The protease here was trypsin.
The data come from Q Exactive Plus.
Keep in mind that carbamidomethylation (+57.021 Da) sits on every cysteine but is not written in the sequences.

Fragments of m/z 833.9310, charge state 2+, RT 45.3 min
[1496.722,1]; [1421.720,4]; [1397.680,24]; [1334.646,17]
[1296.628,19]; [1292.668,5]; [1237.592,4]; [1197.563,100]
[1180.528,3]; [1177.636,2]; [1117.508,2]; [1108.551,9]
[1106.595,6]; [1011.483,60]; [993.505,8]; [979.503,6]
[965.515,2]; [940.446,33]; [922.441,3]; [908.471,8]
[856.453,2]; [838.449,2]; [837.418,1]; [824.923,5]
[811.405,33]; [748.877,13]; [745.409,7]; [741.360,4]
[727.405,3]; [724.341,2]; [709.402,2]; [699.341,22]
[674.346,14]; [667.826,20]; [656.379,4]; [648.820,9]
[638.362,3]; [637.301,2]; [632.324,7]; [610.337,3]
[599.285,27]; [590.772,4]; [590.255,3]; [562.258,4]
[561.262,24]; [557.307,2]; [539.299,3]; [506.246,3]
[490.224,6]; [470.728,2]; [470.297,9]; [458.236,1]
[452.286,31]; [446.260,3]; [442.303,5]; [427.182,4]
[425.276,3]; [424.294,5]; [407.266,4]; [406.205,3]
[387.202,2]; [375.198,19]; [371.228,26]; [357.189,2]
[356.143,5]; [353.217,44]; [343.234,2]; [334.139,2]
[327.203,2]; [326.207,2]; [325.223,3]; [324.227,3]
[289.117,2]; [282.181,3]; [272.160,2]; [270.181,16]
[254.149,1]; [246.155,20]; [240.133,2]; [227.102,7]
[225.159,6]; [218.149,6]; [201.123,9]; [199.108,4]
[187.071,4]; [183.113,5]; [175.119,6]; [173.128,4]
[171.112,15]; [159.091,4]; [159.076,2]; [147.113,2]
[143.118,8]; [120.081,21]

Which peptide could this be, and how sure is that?
GLVTVWAEHIADEAR
Probability: 99%

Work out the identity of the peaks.
- a2, 143.118
- Imm-W, 159.091
- b2, 171.112
- VT-CO internal, 173.128
- y1, 175.119
- VT-H2O internal, 183.113
- VT internal, 201.123
- y2, 246.155
- b3, 270.181
- a4, 343.234
- b4-H2O, 353.217
- y3-H2O, 357.189
- b4, 371.228
- y3, 375.198
- TVW internal, 387.202
- y7^2, 406.205
- a5, 442.303
- b5-H2O, 452.286
- TVWA internal, 458.236
- b5, 470.297
- y8^2, 470.728
- y4, 490.224
- y9^2, 506.246
- y5, 561.262
- y10-NH3^2, 590.772
- y10^2, 599.285
- b6-H2O, 638.362
- y11^2, 648.820
- b6, 656.379
- y6, 674.346
- y12^2, 699.341
- b7-H2O, 709.402
- b7, 727.405
- y13^2, 748.877
- y7, 811.405
- precursor-H2O^2, 824.923
- b8-H2O, 838.449
- b8, 856.453
- y8-H2O, 922.441
- y8, 940.446
- a9, 965.515
- b9, 993.505
- y9, 1011.483
- b10, 1106.595
- b11, 1177.636
- y10-NH3, 1180.528
- y10, 1197.563
- b12, 1292.668
- y11, 1296.628
- y12, 1397.680
Looks chimeric with: DAFPEEAYIADLDAK (2+), giving y1 147.113, b2 187.071, y2 218.149, b3 334.139, y4 446.260, y6 632.324, y7 745.409, y8 908.471, y9 979.503, y10 1108.551, y11 1237.592, y12 1334.646